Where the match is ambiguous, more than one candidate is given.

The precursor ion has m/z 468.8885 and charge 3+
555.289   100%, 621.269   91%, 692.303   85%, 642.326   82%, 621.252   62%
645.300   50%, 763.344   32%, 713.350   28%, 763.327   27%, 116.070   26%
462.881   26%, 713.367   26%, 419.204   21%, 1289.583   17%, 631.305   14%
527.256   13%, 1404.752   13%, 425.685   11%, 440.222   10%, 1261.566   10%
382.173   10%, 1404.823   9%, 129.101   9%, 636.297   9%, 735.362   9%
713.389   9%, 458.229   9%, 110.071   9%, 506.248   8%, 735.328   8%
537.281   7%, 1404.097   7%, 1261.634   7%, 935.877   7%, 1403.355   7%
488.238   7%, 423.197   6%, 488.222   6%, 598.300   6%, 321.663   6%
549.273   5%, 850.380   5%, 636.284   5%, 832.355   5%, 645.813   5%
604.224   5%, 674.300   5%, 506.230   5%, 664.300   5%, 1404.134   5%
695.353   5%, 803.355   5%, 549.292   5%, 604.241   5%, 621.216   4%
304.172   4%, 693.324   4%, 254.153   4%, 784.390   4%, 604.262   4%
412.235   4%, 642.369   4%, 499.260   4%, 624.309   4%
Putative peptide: RFDSDAASPRGEP
Probability: 99%
Molecular formula: C58H89N19O22 | Mass error: +0.5 ppm | Bond coverage: 9 of 12 | Species: Homo sapiens | Neutral mass: 1403.644 Da | Residues whose order the peaks leave open: R1-F2, R10-E12
Peaks accounted for: 116.070 y1, 304.172 b2, 321.663 y6++, 382.173 b7++, 412.235 internal-ASPR, 419.204 b3, 425.685 b8++, 440.222 y4-H2O, 458.229 y4, 462.881 p-H2O+++, 488.222 b4-H2O, 506.230 b4, 537.281 y5-H2O, 555.289 y5, 604.241 b5-NH3, 621.269 b5, 624.309 y6-H2O, 636.297 b12-H2O++, 642.326 y6, 645.300 b12++, 645.813 b12++ isotope, 664.300 a6, 674.300 b6-H2O, 692.303 b6, 695.353 y7-H2O, 713.350 y7, 763.344 b7, 784.390 y8, 832.355 b8-H2O, 850.380 b8, 1289.583 b12

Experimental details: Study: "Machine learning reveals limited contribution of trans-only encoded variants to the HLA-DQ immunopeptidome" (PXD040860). The material is from Homo sapiens. The sample: run type: fraction series; strain: IHW09031; material: HLA-homozygous B lymphoblastoid cells; medium: RPMI with 15% fetal bovine serum and sodium pyruvate; extract: HLA-DQ-bound peptides (SPVL3 antibody affinity eluate); fraction: RP-HPLC fraction 17. Protease treatment was omitted before the peptides were measured. Acquisition was done on TripleTOF 5600.